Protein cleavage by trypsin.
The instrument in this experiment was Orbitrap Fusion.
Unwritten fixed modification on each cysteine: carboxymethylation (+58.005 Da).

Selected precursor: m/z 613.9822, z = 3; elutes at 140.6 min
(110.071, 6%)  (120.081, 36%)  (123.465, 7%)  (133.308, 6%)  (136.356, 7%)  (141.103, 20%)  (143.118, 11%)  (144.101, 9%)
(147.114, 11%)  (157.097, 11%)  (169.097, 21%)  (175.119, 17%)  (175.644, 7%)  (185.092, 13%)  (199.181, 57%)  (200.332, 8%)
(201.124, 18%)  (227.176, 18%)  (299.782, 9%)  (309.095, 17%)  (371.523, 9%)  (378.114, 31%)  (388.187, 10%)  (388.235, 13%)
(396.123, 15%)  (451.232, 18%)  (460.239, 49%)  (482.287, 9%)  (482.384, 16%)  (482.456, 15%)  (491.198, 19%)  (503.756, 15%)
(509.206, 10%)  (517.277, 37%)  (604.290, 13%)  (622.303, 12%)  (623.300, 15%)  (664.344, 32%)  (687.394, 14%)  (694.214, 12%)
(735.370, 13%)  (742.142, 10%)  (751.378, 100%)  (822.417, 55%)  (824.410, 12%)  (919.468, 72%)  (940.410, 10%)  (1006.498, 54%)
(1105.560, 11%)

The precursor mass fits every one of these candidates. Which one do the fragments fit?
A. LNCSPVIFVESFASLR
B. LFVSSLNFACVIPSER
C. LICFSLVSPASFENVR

Best fit: C

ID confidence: 0.99
Explained peaks:
y1: 175.119
y3: 388.235
y4: 517.277
y5: 664.344
y6: 751.378
y7: 822.417
y8: 919.468
y8++: 460.239
y9: 1006.498
y9++: 503.756
y10: 1105.560
b2: 227.176
b3: 388.187
b5: 622.303
b6: 735.370
y8-H2O++: 451.232
b5-H2O: 604.290
a2: 199.181
PA-CO internal: 141.103
SP-CO internal: 157.097
PA internal: 169.097
SP internal: 185.092
SL internal: 201.124
CFS-H2O internal: 378.114
CFS internal: 396.123
ICFS internal: 509.206
imm. F: 120.081